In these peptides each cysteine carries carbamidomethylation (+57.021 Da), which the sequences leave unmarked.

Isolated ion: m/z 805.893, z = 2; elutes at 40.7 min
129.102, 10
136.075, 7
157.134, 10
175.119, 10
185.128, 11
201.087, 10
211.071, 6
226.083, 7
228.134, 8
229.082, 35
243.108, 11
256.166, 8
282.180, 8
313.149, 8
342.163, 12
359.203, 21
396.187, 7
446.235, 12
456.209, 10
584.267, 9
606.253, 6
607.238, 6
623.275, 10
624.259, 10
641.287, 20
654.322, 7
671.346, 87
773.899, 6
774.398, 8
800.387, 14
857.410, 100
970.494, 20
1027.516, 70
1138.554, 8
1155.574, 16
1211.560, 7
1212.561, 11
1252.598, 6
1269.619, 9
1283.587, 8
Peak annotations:
- 175.119: y1
- 359.203: y3
- 446.235: y4
- 671.346: y6
- 800.387: y7
- 857.410: y8
- 970.494: y9
- 1027.516: y10
- 1155.574: y11
- 1269.619: y12
- 229.082: b2
- 342.163: b3
- 456.209: b4
- 584.267: b5
- 641.287: b6
- 654.322: y6-NH3
- 1138.554: y11-NH3
- 211.071: b2-H2O
- 623.275: b6-H2O
- 624.259: b6-NH3
- 201.087: a2
- 228.134: LN internal
- 243.108: NQ internal
- 313.149: PQS internal
Shortlist:
* [+42.0106]-ADLNQGIGEPQSPSR	almost certain
Mods: acetylation on the N-terminus; Elemental formula: C66H107N21O26; Matched intensity: 81%; Bonds covered: 11 of 14; From protein: EF-hand domain-containing protein D2 (EFHD2, Q96C19); Residues: 63-77; Measured neutral mass: 1609.771 Da

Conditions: This sample is of Homo sapiens origin. Sample details: clinical group: histologically normal; time: adult; material: natural killer cells; extract: SDS-PAGE gel protein fractionation; method: gel fractionation, LTQ Orbitrap Elite; fraction: 17. Digested with trypsin. The data were collected using HCD fragmentation.